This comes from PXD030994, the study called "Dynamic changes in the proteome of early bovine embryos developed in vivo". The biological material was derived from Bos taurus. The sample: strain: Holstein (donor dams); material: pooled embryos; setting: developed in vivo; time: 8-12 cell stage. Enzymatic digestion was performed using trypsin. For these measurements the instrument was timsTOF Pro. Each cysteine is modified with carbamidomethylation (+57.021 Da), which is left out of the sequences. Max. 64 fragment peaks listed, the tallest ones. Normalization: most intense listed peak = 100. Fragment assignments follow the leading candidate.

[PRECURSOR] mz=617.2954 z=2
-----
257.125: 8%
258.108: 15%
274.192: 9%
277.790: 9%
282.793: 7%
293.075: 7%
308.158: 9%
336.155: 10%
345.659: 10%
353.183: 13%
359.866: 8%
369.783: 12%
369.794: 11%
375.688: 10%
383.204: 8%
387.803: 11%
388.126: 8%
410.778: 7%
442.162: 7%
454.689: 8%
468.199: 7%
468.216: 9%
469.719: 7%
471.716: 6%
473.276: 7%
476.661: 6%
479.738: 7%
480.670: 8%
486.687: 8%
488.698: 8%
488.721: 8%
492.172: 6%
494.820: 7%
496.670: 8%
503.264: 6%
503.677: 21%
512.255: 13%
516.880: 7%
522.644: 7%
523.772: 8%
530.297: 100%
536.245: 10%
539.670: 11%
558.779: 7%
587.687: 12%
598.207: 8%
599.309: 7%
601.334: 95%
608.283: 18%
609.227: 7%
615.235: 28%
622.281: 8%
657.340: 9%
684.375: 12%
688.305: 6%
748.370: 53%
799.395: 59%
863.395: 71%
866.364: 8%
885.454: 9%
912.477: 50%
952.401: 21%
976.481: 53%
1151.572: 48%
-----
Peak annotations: 258.108 [b2], 353.183 [b3-H2O], 468.199 [b4-H2O], 473.276 [y4], 479.738 [y9-H2O^2+], 530.297 [y5], 601.334 [y6], 608.283 [parent-H2O^2+], 615.235 [b5-H2O], 684.375 [y7-CH4SO], 748.370 [y7], 799.395 [y8-CH4SO], 863.395 [y8], 912.477 [y9-CH4SO], 976.481 [y9]
Best candidate: EQLDM[Oxidation]AGAQVR, 0.99
Modifications: oxidation on M5 | Chemical formula: C49H84N16O19S | Precursor mass error: -4.6 ppm | Precursor neutral mass: 1232.576 Da | Order taken from the database: E1-Q2, A8-R11